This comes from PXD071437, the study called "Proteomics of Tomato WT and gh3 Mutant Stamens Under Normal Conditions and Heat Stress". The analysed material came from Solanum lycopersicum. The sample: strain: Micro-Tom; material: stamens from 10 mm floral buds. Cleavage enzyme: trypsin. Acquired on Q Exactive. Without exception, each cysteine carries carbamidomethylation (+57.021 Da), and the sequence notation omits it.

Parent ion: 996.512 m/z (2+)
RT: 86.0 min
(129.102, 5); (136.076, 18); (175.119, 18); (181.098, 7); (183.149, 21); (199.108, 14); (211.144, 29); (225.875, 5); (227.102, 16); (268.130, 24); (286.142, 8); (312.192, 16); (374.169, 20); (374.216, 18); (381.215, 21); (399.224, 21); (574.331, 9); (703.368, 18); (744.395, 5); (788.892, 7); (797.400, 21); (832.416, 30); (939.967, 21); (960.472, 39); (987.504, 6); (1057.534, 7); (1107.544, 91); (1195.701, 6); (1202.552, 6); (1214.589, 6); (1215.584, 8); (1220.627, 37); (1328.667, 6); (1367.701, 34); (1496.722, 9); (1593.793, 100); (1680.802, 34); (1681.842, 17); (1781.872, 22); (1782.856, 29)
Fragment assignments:
ion	m/z
y1	175.119
y3	374.216
y5	574.331
y6	703.368
y7	832.416
y8	960.472
y9	1107.544
y10	1220.627
y11	1367.701
y13	1593.793
y13++	797.400
y15	1781.872
y16++	939.967
b2	211.144
b3	312.192
b4	399.224
y13-NH3++	788.892
b4-H2O	381.215
a2	183.149
parent-H2O++	987.504
int PT-H2O	181.098
int PT	199.108
int PE	227.102
int PTS-H2O	268.130
int PTS	286.142
int PEF	374.169
Best candidate: LPTSPEFLFQEESIAQR
Probability correct: 99%
Mods: none; Formula: C90H138N22O29; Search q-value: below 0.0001; Source protein: Uncharacterized protein (LOC101261307, A0A3Q7FVX5)